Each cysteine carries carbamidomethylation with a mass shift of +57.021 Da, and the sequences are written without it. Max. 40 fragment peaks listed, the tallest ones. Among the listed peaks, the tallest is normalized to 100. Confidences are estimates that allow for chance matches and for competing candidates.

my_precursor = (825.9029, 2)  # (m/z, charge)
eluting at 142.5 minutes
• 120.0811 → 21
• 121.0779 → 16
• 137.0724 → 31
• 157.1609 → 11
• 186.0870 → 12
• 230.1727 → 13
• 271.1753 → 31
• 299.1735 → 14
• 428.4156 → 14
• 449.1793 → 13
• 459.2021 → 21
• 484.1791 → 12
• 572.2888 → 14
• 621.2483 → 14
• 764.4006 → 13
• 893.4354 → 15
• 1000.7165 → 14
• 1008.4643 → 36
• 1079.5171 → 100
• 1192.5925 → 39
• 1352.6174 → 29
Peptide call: AGGLCIADEVQTGFGR (0.90)
Elemental formula: C69H111N21O24S | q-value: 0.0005 | Organism: Physcomitrium patens | Observed mass: 1649.791 Da
Peak identities:
120.08,Imm-F
186.09,b(3)
271.18,a(4)
299.17,b(4)
459.20,b(5)
572.29,b(6)
764.40,y(7)
893.44,y(8)
1008.46,y(9)
1079.52,y(10)
1192.59,y(11)
1352.62,y(12)

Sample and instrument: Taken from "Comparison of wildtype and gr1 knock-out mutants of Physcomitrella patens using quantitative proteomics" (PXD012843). Species: Physcomitrium patens. Recorded for this sample: material: protonema; treatment: low light; mixed genotypes: wild type background (plastid roGFP2 sensor line) and gr1 knockout. Digestion enzyme: trypsin. Mass spectrometer Q Exactive, fragmentation HCD.